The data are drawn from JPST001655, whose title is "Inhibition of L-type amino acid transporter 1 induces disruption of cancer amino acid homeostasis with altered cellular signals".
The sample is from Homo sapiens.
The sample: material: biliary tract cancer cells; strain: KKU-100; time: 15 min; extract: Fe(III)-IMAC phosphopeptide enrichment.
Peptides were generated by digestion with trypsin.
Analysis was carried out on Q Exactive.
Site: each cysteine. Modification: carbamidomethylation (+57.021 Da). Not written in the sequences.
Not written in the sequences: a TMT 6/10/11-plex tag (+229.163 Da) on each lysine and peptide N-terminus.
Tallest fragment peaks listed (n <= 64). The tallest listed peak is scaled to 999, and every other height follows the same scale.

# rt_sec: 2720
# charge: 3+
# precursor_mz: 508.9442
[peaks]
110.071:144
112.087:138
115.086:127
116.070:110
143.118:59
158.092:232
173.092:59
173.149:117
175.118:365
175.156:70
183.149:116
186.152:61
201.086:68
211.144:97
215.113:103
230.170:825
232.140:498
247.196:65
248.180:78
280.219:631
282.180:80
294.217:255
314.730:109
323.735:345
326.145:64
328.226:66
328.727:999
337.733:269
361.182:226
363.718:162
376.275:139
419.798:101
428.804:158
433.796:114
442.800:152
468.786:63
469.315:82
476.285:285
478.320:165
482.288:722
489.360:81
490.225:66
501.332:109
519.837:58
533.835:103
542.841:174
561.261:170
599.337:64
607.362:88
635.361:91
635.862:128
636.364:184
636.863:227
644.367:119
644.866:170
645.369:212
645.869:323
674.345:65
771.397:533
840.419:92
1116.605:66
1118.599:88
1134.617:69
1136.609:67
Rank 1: KS(ph)PLAEEGR
Confidence: 99%
Modified residues: phosphorylation on S2; Chemical formula: C57[13C]8H112N15[15N]2O22P; Calculated monoisotopic mass: 1523.8115 Da; Precursor mass error: -0.4 ppm; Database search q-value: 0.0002; From protein: La-related protein 6 (LARP6, Q9BRS8); Organism: Homo sapiens; Precursor neutral mass: 1523.811 Da; Stretches of unproven order: none
Peak identities: 175.118 (y1+), 232.140 (y2+), 361.182 (y3+), 490.225 (y4+), 561.261 (y5+), 674.345 (y6+), 771.397 (y7+), 294.217 (b1++), 158.092 (y1-NH3+), 215.113 (y2-NH3+), 840.419 (y8-H3PO4+), 328.727 (b2-H3PO4++), 433.796 (b4-H3PO4++), 469.315 (b5-H3PO4++), 533.835 (b6-H3PO4++), 476.285 (prec-H3PO4+++), 282.180 (int(PLA)), 112.087 (R-NH3 immonium), 230.170 (cleaved tag)